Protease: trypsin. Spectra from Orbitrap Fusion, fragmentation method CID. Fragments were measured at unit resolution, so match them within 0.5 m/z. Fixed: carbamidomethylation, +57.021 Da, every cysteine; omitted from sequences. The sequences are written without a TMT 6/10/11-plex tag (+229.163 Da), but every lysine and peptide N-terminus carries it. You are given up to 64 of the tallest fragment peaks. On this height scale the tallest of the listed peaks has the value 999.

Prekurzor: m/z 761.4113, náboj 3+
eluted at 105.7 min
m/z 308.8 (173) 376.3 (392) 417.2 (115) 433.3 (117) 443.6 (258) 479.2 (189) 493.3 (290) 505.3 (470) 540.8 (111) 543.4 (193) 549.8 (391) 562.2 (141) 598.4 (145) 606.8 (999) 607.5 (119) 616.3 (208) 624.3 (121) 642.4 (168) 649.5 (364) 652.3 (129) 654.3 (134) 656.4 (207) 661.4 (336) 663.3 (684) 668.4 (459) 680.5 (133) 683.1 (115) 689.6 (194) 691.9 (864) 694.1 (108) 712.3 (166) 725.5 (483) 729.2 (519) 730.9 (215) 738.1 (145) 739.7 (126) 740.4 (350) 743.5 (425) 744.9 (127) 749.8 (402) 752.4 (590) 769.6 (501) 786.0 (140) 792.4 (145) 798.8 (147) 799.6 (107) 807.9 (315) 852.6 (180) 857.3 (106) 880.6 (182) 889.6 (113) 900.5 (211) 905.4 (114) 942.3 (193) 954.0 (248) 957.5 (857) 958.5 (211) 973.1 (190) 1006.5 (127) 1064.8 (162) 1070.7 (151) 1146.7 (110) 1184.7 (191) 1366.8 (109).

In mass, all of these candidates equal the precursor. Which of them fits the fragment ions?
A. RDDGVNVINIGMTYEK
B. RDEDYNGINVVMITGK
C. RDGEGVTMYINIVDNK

A, namely RDDGVNVINIGMTYEK. Count of matched b and y ions: 21 for A, 5 for B and 5 for C.

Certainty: almost certain, 99%
Matched peaks: 308.8 [b3 2+], 376.3 [y1], 493.3 [b7 2+], 505.3 [y2], 540.8 [b8-H2O 2+], 549.8 [b8 2+], 606.8 [b9 2+], 616.3 [b3], 649.5 [y9 2+], 654.3 [b10-H2O 2+], 656.4 [b4-NH3], 663.3 [b10 2+], 668.4 [y3], 683.1 [b11-H2O 2+], 691.9 [b11 2+], 752.4 [y4-NH3], 769.6 [y4], 807.9 [b13 2+], 880.6 [b14-H2O 2+], 889.6 [b14 2+], 900.5 [y5], 954.0 [b15 2+], 957.5 [y6], 958.5 [y6 M+1], 1184.7 [y8]